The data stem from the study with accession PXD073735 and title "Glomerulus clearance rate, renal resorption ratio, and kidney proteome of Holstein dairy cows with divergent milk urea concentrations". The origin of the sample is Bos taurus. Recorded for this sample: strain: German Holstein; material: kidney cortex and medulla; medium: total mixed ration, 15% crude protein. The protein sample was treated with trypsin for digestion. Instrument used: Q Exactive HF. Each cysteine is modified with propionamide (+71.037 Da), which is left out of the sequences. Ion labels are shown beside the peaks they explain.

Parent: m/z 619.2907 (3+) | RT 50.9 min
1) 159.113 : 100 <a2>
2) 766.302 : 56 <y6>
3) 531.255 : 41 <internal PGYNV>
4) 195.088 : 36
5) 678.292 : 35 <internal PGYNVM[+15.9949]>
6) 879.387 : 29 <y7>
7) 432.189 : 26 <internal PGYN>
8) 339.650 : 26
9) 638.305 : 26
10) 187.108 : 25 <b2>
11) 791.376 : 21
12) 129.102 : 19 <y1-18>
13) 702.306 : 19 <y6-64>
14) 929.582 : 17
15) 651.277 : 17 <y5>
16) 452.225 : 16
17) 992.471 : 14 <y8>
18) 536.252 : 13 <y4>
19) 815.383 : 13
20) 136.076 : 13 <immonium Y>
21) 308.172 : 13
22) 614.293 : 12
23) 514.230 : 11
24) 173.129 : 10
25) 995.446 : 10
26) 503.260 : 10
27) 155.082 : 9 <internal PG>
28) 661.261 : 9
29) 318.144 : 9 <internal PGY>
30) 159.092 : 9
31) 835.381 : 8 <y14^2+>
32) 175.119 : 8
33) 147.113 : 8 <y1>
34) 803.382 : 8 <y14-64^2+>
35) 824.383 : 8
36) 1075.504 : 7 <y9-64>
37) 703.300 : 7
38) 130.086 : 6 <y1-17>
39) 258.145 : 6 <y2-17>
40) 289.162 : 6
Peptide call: SVPGYNVM[+15.9949]ILDDNM[+15.9949]QK
Posterior probability: 90%
Modifications: oxidation on M8 and oxidation on M14
Intensity explained: 64%
Protein: Acyl-CoA synthetase short-chain family member 3, mitochondrial (ACSS3, A7MB45)
Measured neutral mass: 1854.850 Da
Apparently also in the isolation window: EDGGGWWYNR (2+, m/z 620.26): y1 at 175.119 | y2 at 289.162 | y3 at 452.225 | y4 at 638.305 | y5 at 824.383 | y8 at 995.446